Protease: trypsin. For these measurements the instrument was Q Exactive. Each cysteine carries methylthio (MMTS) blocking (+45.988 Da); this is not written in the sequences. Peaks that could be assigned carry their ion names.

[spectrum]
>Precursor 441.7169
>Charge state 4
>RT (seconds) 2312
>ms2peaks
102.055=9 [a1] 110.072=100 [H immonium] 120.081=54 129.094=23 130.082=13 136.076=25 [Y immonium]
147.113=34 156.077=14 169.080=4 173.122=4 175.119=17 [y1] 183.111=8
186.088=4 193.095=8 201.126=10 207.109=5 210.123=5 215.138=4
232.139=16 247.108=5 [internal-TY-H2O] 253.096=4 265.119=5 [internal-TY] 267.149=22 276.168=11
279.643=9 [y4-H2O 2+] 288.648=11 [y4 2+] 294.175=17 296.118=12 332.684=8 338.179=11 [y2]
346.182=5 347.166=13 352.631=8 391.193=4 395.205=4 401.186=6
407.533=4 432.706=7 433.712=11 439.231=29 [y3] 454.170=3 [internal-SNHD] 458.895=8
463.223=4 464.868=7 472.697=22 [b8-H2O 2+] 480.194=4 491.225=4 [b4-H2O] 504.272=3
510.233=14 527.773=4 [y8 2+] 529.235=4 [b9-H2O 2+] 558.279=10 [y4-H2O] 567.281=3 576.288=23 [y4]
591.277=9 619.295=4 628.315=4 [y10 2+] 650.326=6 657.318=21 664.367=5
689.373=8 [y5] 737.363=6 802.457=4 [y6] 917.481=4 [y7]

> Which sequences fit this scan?
#1 EEIHSNHDLIHTYR (high)

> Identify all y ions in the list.
y1, y2, y3, y4, y5, y6, y7, y8 and y10.

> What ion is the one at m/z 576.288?
The peak at m/z 576.288 belongs to y4, i.e. the last 4 residues (HTYR), charge 1+.

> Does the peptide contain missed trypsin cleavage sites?
None were missed.